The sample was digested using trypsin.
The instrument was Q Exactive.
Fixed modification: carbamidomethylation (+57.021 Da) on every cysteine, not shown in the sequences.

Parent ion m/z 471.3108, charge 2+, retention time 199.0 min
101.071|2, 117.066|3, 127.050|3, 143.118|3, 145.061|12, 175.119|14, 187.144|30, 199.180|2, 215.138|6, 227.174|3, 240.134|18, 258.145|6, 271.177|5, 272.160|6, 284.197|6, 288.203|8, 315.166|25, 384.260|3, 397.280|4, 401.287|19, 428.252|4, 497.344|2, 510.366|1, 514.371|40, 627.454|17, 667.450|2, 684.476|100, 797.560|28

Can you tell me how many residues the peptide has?
8 residues long.

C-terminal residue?
It is arginine (R).

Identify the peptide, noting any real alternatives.
* [Carbamyl]-TLGLLLLR - 0.90

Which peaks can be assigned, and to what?
175.119 (y1), 288.203 (y2), 401.287 (y3), 514.371 (y4), 627.454 (y5), 684.476 (y6), 797.560 (y7), 145.061 (b1), 258.145 (b2), 315.166 (b3), 428.252 (b4), 271.177 (y2-NH3), 384.260 (y3-NH3), 497.344 (y4-NH3), 667.450 (y6-NH3), 240.134 (b2-H2O), 117.066 (a1), 199.180 (internal LL-CO), 227.174 (internal LL), 284.197 (internal LGL), 397.280 (internal LGLL)

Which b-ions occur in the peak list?
b1, b2, b3 and b4.

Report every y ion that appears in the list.
y1, y2, y3, y4, y5, y6 and y7.

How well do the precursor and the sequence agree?
The calculated m/z is 471.3108, so the error is +0.1 ppm.